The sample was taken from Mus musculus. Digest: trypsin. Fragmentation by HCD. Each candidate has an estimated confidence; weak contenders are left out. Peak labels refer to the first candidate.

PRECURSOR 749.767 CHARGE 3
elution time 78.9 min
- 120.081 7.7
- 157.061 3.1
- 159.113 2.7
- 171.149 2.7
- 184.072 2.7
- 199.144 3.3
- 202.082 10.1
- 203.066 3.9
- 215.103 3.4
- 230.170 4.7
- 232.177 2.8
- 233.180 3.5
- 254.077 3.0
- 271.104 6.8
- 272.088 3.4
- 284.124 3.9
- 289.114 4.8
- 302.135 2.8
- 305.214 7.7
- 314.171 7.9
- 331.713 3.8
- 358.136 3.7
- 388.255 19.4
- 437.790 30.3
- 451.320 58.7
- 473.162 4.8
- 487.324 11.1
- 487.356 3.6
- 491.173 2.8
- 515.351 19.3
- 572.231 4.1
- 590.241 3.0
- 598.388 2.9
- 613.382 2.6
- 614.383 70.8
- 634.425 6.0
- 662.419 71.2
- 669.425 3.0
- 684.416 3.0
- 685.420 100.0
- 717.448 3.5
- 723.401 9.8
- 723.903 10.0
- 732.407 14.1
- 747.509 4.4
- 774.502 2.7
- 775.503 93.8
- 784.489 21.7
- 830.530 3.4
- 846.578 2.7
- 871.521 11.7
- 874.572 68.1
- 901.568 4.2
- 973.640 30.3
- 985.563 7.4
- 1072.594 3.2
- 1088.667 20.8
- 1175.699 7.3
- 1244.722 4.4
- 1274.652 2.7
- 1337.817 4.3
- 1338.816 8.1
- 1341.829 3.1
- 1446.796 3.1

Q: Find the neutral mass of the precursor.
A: The value is 2246.279 Da, the product of (m/z − 1.00728) and 3.

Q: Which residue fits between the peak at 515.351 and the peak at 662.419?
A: Spacing 147.068 -> phenylalanine (F), residue mass 147.068.

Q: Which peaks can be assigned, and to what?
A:
451.320 y1
614.383 y2
685.420 y3
784.489 y4
871.521 y5
985.563 y6
1072.594 y7
1274.652 y9
515.351 b2
662.419 b3
775.503 b4
874.572 b5
973.640 b6
1088.667 b7
1175.699 b8
1244.722 b9-H2O
487.356 a2
634.425 a3
747.509 a4
846.578 a5
171.149 internal VV-CO
184.072 internal SN-H2O
199.144 internal VV
202.082 internal SN
203.066 internal DS
215.103 internal VD
271.104 internal SSN-H2O
284.124 internal VDS-H2O
289.114 internal SSN
302.135 internal VDS
314.171 internal VVD
120.081 F immonium
305.214 tag ion

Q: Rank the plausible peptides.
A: [TMTpro]-PLFIVVDSSNSVAYK[TMTpro]
ID confidence: 99%
Also possible: nothing close

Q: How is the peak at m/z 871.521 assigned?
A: That peak, m/z 871.521, is y5: the last 5 residues (SVAYK), charge 1+.

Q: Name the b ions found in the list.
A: b2, b3, b4, b5, b6, b7 and b8.

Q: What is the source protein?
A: Protein SCAI (Scai, Q8C8N2), residues 428 to 442.